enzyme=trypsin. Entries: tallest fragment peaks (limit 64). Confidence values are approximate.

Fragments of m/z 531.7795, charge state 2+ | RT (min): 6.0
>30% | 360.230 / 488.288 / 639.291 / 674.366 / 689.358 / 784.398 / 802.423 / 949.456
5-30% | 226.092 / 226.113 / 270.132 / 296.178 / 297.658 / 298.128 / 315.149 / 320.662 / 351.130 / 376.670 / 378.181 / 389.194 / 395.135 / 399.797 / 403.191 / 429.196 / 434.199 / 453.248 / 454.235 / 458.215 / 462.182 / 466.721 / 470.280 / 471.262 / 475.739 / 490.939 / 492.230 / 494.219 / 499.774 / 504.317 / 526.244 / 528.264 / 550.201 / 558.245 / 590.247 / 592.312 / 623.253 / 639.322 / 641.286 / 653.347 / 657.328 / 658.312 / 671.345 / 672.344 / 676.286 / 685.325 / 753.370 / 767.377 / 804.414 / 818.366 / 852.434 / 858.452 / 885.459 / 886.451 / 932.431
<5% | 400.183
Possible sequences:
1) IM[Oxidation]QWQNVK	99%
Formula: C47H75N13O13S; Monoisotopic mass: 1061.5328 Da
Interpreted peaks: 360.230: y3, 389.194: b3, 462.182: M[Oxidation]QW internal, 466.721: y7-NH3++, 471.262: y4-NH3, 488.288: y4, 528.264: WQNV internal, 558.245: b4-NH3, 590.247: M[Oxidation]QWQ internal, 657.328: y5-NH3, 674.366: y5, 685.325: b5-H2O, 753.370: b6-CH4SO, 802.423: y6, 885.459: y7-CH4SO, 932.431: y7-NH3, 949.456: y7